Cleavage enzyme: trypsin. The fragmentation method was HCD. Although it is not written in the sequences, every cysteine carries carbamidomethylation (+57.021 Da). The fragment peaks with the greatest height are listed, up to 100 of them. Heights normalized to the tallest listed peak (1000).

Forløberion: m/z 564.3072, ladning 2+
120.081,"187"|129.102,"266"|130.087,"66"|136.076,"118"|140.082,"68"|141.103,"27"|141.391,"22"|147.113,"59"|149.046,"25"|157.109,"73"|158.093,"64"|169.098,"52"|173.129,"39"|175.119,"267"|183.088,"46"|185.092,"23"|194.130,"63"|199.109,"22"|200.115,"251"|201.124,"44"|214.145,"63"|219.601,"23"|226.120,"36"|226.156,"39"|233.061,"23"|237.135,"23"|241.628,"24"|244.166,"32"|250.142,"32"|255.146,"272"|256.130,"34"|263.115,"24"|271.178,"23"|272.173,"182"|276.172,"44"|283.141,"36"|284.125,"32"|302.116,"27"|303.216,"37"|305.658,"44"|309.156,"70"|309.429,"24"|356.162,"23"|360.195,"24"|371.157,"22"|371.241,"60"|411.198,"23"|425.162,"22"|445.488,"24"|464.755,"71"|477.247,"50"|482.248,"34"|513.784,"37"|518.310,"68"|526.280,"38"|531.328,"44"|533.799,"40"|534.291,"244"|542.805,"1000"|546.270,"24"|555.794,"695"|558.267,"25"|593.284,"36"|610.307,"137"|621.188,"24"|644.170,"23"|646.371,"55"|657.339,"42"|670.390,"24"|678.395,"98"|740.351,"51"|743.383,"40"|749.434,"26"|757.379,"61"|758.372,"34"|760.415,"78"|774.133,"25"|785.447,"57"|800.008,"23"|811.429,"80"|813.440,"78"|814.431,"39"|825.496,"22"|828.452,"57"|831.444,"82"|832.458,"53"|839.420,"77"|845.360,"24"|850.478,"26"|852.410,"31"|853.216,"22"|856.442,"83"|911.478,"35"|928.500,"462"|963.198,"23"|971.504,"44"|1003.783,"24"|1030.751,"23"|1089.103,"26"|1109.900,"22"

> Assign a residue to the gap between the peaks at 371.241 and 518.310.
The two peaks differ by 147.069; this matches phenylalanine (F), residue mass 147.068.

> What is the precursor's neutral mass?
1126.600 Da, obtained as 2 × (m/z − 1.00728).

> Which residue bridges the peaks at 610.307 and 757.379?
Gap: 147.072 | Match: phenylalanine (F) | Residue mass: 147.068

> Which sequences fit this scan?
1. [Carbamyl]-RPANQFVPR (prob. 99%)

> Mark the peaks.
120.081 [immonium F], 141.103 [PA-CO internal], 157.109 [y1-H2O], 158.093 [y1-NH3], 169.098 [PA internal], 175.119 [y1], 200.115 [b1], 241.628 [b4^2], 255.146 [y2-NH3], 272.173 [y2], 283.141 [PAN internal], 305.658 [b5^2], 371.241 [y3], 411.198 [PANQ internal], 464.755 [y8^2], 482.248 [b4], 518.310 [y4], 555.794 [precursor-NH3^2], 558.267 [PANQF internal], 593.284 [b5-NH3], 610.307 [b5], 646.371 [y5], 657.339 [PANQFV internal], 740.351 [b6-NH3], 743.383 [y6-NH3], 757.379 [b6], 760.415 [y6], 828.452 [a7], 831.444 [y7], 839.420 [b7-NH3], 856.442 [b7], 911.478 [y8-NH3], 928.500 [y8]

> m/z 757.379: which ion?
m/z 757.379: b6, the first 6 residues (RPANQF), charge 1+.

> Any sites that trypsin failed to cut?
None present.